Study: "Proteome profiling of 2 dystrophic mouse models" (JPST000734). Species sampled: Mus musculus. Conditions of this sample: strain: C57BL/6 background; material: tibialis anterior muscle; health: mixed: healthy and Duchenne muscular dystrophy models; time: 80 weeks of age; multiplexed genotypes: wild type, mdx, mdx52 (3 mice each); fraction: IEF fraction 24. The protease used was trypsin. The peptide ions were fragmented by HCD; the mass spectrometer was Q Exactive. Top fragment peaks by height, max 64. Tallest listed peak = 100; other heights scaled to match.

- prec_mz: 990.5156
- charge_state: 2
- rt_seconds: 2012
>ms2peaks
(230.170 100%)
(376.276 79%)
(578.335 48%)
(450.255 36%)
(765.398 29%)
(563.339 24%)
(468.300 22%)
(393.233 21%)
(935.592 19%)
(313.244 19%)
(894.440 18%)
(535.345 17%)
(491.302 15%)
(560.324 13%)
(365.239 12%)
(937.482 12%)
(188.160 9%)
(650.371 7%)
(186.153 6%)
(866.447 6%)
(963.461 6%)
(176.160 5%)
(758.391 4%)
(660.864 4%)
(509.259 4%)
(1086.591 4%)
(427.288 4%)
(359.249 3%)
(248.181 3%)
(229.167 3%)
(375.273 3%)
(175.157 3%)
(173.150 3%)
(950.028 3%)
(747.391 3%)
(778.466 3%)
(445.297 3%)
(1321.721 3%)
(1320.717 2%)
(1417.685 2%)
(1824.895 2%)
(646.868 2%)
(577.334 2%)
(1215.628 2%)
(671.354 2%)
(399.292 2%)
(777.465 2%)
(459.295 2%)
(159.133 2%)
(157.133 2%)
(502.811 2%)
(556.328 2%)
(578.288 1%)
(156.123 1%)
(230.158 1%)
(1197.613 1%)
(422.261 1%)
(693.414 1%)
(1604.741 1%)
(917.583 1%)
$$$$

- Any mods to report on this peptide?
  Yes, record a TMT 6/10/11-plex tag on the N-terminus, trioxidation on C7, a TMT 6/10/11-plex tag on K8 and a TMT 6/10/11-plex tag on K11.

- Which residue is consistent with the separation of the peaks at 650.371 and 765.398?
  A residue mass of 115.027, that of aspartate (D), matches the observed gap of 115.027.

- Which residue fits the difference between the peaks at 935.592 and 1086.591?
  The observed gap, 150.999, agrees with the residue mass of cysteine (C) with trioxidation, 150.994.

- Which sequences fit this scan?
  (tmt)-YGISDEC(triox)K(tmt)SDK(tmt) (90%)

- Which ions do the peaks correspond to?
    230.17 intact tag
  359.25 y1-17
  365.24 a1
  376.28 y1
  393.23 b1
  422.26 a2
  427.29 int K(tmt)S-18
  445.30 int K(tmt)S
  450.26 b2
  491.30 y2
  509.26 int C(triox)K(tmt)
  535.35 a3
  560.32 y3-18
  563.34 b3
  578.34 y3
  650.37 b4
  747.39 b5-18
  765.40 b5
  866.45 a6
  894.44 b6
  917.58 y4-18
  935.59 y4
  1086.59 y5
  1197.61 y6-18
  1215.63 y6
  1417.69 y8
  1604.74 b10

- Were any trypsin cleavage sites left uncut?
  The count is 1, after K8.

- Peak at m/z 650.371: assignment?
  The peak at m/z 650.371 is assigned to b4, which represents the first 4 residues (YGIS), charge 1+.

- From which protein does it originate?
  Titin (Ttn, A2ASS6), residues 17368 to 17378.

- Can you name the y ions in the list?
  y1, y2, y3, y4, y5, y6 and y8.